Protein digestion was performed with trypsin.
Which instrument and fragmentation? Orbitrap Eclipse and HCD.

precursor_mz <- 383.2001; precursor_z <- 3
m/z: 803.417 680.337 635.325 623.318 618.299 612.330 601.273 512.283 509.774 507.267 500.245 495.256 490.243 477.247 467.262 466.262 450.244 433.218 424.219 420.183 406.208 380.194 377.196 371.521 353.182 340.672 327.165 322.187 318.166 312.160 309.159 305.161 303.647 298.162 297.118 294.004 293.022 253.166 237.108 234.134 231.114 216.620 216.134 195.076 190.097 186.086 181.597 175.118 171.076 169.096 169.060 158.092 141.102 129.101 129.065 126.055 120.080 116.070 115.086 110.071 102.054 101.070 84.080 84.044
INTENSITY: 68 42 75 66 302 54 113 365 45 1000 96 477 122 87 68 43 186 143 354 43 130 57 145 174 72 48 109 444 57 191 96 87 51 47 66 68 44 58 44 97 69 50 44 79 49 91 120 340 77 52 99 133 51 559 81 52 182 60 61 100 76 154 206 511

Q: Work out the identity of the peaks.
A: imm(E-H2O) = 84.044 | imm(K-NH3) = 84.080 | imm(Q) = 101.070 | a1 = 102.054 | imm(F) = 120.080 | internal PA-CO = 141.102 | y1-NH3 = 158.092 | internal PA = 169.096 | y1 = 175.118 | internal QG = 186.086 | internal SK = 216.134 | y2-NH3 = 305.161 | b6-H2O²⁺ = 312.160 | y5²⁺ = 318.166 | y2 = 322.187 | b3-H2O = 327.165 | b7-H2O²⁺ = 340.672 | parent-H2O³⁺ = 377.196 | b4-H2O = 424.219 | y3-NH3 = 433.218 | y3 = 450.244 | y8²⁺ = 466.262 | y4-NH3 = 490.243 | b5-H2O = 495.256 | y4 = 507.267 | y9²⁺ = 509.774 | y5-NH3 = 618.299 | b6-H2O = 623.318 | y5 = 635.325 | b7-H2O = 680.337 | y7 = 803.417

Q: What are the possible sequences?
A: ESKPAQGQFR
Reliability: 99%
Could also be: none found

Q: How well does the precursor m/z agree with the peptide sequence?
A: The m/z should be 383.2000 in theory, so the error is +0.3 ppm.

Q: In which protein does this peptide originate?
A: Collagen alpha-1(XIV) chain (COL14A1, Q05707), residues 107 to 116.